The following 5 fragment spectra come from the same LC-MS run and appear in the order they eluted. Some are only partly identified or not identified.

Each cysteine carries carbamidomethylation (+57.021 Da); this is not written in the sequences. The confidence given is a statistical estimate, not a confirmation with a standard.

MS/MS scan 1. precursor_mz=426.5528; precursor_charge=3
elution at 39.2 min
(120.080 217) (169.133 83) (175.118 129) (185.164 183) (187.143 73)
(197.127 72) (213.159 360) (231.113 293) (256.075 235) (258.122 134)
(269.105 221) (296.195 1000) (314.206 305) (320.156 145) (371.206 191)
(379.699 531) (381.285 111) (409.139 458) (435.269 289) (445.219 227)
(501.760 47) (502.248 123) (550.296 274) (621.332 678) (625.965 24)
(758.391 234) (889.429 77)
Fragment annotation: 175.12 = y(1) +R, 550.30 = y(4) +D[+14.0157]FV, 621.33 = y(5) +A, 758.39 = y(6) +H, 379.70 = y(6)²⁺, 889.43 = y(7) +M, 445.22 = y(7)²⁺, 501.76 = y(8)²⁺ +I, 258.12 = b(2)-H2O, 371.21 = b(3)-H2O, 502.25 = b(4)-H2O, 320.16 = b(5)-H2O²⁺, 269.11 = MH internal, 120.08 = Imm-F
Putative peptide: QFIMHAD[+14.0157]FVR (60%); alternatively QFIMHADFVR[+14.0157] (15%)

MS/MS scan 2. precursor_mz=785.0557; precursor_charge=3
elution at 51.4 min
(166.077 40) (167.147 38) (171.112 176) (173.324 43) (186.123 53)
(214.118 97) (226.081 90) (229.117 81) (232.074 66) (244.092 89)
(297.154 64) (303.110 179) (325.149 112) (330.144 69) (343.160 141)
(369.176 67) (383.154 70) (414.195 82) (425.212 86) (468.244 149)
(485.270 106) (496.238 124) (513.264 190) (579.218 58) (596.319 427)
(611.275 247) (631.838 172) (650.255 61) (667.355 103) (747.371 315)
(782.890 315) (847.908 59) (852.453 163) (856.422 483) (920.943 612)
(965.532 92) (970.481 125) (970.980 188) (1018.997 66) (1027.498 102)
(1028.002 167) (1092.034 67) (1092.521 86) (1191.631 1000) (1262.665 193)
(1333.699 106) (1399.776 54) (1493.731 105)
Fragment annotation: 425.21 = y(3) +YSR, 611.28 = y(5) +GE, 852.45 = y(7) +LK, 1191.63 = y(10) +PE[+14.0157]V, 596.32 = y(10)²⁺, 1262.67 = y(11) +A, 631.84 = y(11)²⁺, 1333.70 = y(12) +A, 667.36 = y(12)²⁺, 1493.73 = y(13) +C, 747.37 = y(13)²⁺, 782.89 = y(14)²⁺ +A, 856.42 = y(15)²⁺ +F, 920.94 = y(16)²⁺ +E, 970.48 = y(17)²⁺ +V, 1027.50 = y(18)²⁺ +N, 171.11 = b(2) +GI, 414.20 = b(4) +EN, 513.26 = b(5) +V, 847.91 = y(15)-NH3²⁺, 496.24 = b(5)-NH3, 485.27 = a(5), 186.12 = KG internal, 214.12 = NV internal, 226.08 = EN-H2O internal, 229.12 = VE internal, 232.07 = AC internal, 244.09 = EN internal, 303.11 = ACA internal, 325.15 = ENV-H2O internal, 343.16 = ENV internal, 970.98 = y(17)²⁺ isotope, 1028.00 = y(18)²⁺ isotope
Putative peptide: GIENVEFACAAPE[+14.0157]VLKGEYSR (60%); alternatively GIENVEFACAAPEVLK[+14.0157]GEYSR (10%)

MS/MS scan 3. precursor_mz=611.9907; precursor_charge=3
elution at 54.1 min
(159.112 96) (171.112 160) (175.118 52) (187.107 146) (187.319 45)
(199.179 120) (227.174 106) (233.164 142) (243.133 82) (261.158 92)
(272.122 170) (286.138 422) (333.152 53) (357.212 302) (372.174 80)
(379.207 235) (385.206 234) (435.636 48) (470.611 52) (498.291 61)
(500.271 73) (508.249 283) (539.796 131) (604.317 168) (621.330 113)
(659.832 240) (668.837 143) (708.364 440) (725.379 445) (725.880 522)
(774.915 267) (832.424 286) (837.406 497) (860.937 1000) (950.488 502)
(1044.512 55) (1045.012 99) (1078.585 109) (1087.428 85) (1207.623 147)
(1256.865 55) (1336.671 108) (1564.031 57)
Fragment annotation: -
Putative peptide: unidentified

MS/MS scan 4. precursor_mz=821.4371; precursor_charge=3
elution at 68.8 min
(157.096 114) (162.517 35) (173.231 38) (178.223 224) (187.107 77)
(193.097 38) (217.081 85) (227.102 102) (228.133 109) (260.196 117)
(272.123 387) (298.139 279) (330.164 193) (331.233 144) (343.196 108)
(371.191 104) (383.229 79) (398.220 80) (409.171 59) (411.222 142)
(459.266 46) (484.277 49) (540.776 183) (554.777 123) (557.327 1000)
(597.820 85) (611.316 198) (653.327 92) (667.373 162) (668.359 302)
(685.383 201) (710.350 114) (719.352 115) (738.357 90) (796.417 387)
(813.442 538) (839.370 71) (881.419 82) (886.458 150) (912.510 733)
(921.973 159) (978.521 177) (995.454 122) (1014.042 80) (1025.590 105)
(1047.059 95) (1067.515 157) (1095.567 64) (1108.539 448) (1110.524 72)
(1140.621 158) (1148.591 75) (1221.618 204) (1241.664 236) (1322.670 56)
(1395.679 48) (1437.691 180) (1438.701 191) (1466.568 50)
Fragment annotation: -
Putative peptide: no confident match

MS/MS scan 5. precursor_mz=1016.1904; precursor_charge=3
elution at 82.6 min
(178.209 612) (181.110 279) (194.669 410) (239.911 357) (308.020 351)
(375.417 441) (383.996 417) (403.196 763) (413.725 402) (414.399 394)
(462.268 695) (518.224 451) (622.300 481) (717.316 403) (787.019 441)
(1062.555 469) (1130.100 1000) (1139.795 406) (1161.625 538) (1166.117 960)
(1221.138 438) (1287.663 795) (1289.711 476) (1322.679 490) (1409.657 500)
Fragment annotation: 462.27 = y(4), 622.30 = y(5) +C, 1062.56 = y(9), 1161.63 = y(10) +V, 1289.71 = y(11) +K, 1130.10 = y(21)²⁺, 1322.68 = y(25)²⁺, 403.20 = b(4), 717.32 = b(7) +ADQ, 1221.14 = y(23)-NH3²⁺, 518.22 = PSFAD internal
Putative peptide: APSFADQAGGNDLLETGIKVIDLVCPFAK (90%)
Formula: C136H216N34O43S
Monoisotopic mass: 3045.5481 Da
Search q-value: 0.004

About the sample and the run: Proteolytic enzyme: trypsin. MS instrument: Orbitrap Fusion Lumos | fragmentation: HCD.